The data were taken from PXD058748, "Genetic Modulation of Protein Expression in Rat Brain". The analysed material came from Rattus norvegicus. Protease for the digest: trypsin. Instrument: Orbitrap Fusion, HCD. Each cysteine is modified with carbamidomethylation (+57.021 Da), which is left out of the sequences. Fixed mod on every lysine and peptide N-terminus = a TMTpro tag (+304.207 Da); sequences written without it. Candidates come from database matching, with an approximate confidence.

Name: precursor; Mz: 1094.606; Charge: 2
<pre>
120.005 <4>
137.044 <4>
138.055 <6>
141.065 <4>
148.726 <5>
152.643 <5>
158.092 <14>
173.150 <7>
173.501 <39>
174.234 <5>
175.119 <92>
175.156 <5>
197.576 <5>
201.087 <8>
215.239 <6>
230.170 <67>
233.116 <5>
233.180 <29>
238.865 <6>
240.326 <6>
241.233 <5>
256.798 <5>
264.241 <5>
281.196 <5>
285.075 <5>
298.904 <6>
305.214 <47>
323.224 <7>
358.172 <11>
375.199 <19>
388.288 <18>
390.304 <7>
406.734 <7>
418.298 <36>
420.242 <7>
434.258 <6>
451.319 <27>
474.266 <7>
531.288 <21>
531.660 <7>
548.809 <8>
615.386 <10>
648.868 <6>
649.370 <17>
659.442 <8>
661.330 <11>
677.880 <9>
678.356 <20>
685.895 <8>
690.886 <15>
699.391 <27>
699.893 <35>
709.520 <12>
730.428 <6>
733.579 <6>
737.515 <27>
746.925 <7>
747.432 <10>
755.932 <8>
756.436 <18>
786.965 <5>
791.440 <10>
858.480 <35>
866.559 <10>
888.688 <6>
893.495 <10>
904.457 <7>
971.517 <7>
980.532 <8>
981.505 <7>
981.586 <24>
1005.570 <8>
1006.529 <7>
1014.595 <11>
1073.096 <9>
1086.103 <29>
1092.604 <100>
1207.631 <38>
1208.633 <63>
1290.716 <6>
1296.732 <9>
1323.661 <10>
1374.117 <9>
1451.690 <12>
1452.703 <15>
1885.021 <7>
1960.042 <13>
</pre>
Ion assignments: 158.092 is y1-17, 175.119 is y1, 201.087 is internal AE, 305.214 is tag ion, 358.172 is y3-17, 375.199 is y3, 474.266 is y4, 531.288 is y5, 661.330 is y6-17, 678.356 is y6, 699.391 is b7^2, 699.893 is b7^2 M+1, 709.520 is a1, 737.515 is b1, 746.925 is b8-18^2, 747.432 is b8-18^2 M+1, 755.932 is b8^2, 791.440 is y7, 866.559 is b2, 981.586 is b3, 1005.570 is y9, 1086.103 is precursor-17^2, 1092.604 is y10, 1207.631 is y11, 1296.732 is b6, 1451.690 is y13, 1452.703 is y13 M+1
First choice: KEDDSLTIFGVAER (0.99)
Modifications: only the fixed ones
Calculated mass: 2187.2032 Da
Cleavages seen: 12 of 13
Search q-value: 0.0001
Protein: Neurofascin (Nfasc, P97685)
Protein positions: 572-585